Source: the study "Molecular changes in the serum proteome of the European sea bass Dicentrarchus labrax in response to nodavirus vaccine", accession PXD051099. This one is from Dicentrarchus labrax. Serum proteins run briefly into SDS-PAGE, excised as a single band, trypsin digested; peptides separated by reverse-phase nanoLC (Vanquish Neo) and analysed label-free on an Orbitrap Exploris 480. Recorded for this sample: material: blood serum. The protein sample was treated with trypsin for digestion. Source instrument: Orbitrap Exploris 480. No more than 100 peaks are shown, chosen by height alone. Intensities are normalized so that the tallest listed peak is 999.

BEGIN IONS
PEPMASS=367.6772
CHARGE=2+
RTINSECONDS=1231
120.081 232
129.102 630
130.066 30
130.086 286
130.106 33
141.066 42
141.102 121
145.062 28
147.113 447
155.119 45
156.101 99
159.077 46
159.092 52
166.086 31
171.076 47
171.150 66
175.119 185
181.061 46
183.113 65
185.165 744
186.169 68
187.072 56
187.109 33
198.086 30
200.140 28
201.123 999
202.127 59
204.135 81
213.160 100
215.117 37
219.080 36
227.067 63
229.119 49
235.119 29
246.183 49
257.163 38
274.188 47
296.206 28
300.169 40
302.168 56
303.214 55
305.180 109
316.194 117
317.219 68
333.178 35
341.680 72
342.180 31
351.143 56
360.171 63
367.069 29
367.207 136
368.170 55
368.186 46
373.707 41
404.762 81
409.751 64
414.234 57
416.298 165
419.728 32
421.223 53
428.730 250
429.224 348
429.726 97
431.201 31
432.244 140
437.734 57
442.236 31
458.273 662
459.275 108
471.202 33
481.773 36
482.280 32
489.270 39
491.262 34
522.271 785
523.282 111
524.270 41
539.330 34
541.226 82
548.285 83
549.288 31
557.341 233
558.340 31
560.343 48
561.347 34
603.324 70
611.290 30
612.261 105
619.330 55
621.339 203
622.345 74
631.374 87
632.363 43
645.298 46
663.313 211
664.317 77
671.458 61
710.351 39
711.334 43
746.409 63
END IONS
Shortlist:
  AN(deam)GWTGK - 0.90
Chemical formula: C32H47N9O11; Precursor error: +0.5 ppm; Matched intensity: 21%; Protein match: Sushi domain-containing protein (A0A8C4NNZ1); Protein positions: 543-549; Measured neutral mass: 733.340 Da; Stretches of unproven order: none
What each peak is: 129.102 -> y1-18; 130.086 -> y1-17; 130.106 -> y1-18+i; 147.113 -> y1; 159.077 -> a2; 159.092 -> Imm-W; 187.072 -> b2; 187.109 -> y2-17; 204.135 -> y2; 227.067 -> b3-17; 305.180 -> y3; 491.262 -> y4; 548.285 -> y5; 549.288 -> y5+i; 645.298 -> y6-18; 663.313 -> y6; 664.317 -> y6+i